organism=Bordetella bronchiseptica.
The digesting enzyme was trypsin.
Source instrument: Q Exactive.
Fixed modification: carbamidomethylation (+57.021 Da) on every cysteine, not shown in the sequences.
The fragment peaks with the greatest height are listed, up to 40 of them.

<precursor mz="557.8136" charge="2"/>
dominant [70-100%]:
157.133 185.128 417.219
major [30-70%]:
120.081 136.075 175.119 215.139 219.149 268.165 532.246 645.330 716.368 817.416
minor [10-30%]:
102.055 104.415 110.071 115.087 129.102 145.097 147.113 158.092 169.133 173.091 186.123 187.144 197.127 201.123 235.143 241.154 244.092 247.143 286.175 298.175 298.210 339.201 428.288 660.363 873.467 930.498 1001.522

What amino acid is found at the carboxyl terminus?
Residue: arginine (R).

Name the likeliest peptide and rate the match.
LALTALDGQGR
Confidence in the match: confident, 99%
Other possibilities: none found

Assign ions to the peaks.
145.097 internal-TA-28
157.133 a2
158.092 y1-17
173.091 internal-TA
175.119 y1
185.128 b2
187.144 internal-LT-28
197.127 internal-LT-18
215.139 internal-LT
268.165 internal-ALT-18
286.175 internal-ALT
298.210 b3
417.219 y4
532.246 y5
645.330 y6
716.368 y7
817.416 y8
930.498 y9

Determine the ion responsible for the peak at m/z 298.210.
The signal at m/z 298.210 corresponds to b3, namely the first 3 residues (LAL), charge 1+.

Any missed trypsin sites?
No missed cleavages.

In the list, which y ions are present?
y1, y4, y5, y6, y7, y8 and y9.